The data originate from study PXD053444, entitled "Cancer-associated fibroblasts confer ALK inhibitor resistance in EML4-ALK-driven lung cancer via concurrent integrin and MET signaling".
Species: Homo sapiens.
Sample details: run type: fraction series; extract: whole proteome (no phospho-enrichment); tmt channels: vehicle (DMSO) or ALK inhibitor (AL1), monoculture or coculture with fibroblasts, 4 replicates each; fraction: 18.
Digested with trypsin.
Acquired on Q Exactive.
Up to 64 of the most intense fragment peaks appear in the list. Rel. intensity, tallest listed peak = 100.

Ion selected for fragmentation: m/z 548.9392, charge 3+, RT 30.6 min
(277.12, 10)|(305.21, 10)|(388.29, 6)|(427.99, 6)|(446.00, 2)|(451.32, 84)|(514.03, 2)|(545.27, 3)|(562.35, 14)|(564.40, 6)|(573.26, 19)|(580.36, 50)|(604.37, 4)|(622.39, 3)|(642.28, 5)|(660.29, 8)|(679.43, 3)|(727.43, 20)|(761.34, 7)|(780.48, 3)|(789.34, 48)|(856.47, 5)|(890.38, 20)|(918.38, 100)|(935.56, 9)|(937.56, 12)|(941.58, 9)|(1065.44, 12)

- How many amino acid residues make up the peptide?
  A total of 11 residues.

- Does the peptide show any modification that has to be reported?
  Yes. Modification(s): a TMTpro tag on K11.

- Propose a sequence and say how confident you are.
  1. RGETESEEFEK[TMTpro], probability 0.99

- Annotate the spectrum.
  918.38 -> b(8) | 451.32 -> y(1) | 580.36 -> y(2) | 789.34 -> b(7) | 890.38 -> a(8) | 727.43 -> y(3) | 573.26 -> b(5) | 562.35 -> y(2)-H2O | 1065.44 -> b(9) | 305.21 -> tag ion | 277.12 -> internal EF | 660.29 -> b(6) | 761.34 -> a(7) | 856.47 -> y(4) | 642.28 -> b(6)-H2O | 545.27 -> a(5)

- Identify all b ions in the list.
  b5, b6, b7, b8 and b9.

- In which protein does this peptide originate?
  Caldesmon (CALD1, Q05682), residues 543 to 553.

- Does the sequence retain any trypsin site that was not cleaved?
  No cut occurred after R1, so the count is 1.